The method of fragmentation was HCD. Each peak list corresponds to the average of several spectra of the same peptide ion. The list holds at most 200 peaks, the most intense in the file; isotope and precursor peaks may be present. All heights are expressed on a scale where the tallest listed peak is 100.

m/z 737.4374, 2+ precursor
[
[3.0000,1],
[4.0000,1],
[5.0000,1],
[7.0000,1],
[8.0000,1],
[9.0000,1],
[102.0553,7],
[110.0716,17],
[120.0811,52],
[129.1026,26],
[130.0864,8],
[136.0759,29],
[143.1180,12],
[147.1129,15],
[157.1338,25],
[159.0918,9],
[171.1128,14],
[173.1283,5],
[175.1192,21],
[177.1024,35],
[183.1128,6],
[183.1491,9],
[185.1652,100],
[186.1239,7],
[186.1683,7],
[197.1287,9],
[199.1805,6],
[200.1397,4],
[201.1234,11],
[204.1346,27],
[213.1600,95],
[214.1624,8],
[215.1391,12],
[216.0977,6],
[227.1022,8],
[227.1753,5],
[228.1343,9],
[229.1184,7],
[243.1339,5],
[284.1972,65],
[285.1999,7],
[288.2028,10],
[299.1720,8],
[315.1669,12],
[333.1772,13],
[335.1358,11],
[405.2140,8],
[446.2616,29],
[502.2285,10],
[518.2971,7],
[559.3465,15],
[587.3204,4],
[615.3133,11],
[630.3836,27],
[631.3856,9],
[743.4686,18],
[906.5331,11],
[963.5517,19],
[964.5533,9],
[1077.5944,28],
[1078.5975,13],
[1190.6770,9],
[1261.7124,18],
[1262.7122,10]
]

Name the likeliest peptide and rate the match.
LVALNGYIAILEGK [99%]

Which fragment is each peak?
102.0553 [Imm-E] | 129.1026 [y1-H2O] | 130.0864 [y1-NH3] | 136.0759 [Imm-Y] | 143.1180 [VA-CO internal] | 147.1129 [y1] | 171.1128 [VA internal] | 185.1652 [a2] | 186.1239 [y2-H2O] | 186.1683 [a2 iso1] | 199.1805 [IL-CO internal] | 200.1397 [LN-CO internal] | 204.1346 [y2] | 213.1600 [b2] | 214.1624 [b2 iso1] | 215.1391 [LE-CO internal] | 227.1753 [IL internal] | 228.1343 [LN internal] | 243.1339 [LE internal] | 284.1972 [b3] | 285.1999 [b3 iso1] | 299.1720 [ALN internal] | 315.1669 [y3-H2O] | 333.1772 [y3] | 335.1358 [NGY internal] | 405.2140 [GYIA internal] | 446.2616 [y4] | 559.3465 [y5] | 630.3836 [y6] | 631.3856 [y6 iso1] | 743.4686 [y7] | 906.5331 [y8] | 963.5517 [y9] | 964.5533 [y9 iso1] | 1077.5944 [y10] | 1078.5975 [y10 iso1] | 1190.6770 [y11] | 1261.7124 [y12] | 1262.7122 [y12 iso1]